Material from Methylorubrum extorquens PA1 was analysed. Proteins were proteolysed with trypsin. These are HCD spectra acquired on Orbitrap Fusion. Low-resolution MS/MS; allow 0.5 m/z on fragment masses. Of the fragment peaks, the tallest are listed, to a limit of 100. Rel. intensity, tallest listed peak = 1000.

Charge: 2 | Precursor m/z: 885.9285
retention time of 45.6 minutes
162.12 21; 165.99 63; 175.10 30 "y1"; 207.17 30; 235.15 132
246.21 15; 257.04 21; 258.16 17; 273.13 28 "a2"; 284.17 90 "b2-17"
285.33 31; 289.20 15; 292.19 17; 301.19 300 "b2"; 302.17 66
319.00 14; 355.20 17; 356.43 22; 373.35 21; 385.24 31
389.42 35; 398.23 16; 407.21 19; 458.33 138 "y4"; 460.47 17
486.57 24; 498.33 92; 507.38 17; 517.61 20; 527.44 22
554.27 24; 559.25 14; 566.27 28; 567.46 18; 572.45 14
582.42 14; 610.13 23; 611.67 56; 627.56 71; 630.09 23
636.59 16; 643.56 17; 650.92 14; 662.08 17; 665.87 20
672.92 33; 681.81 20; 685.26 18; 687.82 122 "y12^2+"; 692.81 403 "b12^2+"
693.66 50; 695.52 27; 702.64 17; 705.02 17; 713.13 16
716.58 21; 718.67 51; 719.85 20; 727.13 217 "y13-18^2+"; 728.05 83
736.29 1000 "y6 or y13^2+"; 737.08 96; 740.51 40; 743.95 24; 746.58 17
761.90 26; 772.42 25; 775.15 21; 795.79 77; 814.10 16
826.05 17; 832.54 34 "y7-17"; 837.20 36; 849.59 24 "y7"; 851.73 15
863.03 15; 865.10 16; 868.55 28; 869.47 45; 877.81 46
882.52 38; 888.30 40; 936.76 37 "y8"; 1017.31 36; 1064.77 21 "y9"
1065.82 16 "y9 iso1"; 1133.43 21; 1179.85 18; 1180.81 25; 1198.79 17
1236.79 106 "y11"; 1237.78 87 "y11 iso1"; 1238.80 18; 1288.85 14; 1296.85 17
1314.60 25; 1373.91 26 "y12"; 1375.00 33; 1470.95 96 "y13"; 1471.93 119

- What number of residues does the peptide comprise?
  Peptide length = 15 residues.

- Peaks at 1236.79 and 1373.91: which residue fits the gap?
  The interval measures 137.12 and matches histidine (H), residue mass 137.06.

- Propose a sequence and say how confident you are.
  YHPHGDQSIYDALVR, 99%

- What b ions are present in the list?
  b2 and b12.

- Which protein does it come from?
  DNA gyrase subunit A (gyrA, A0A1P8QMZ6), residues 88 to 102.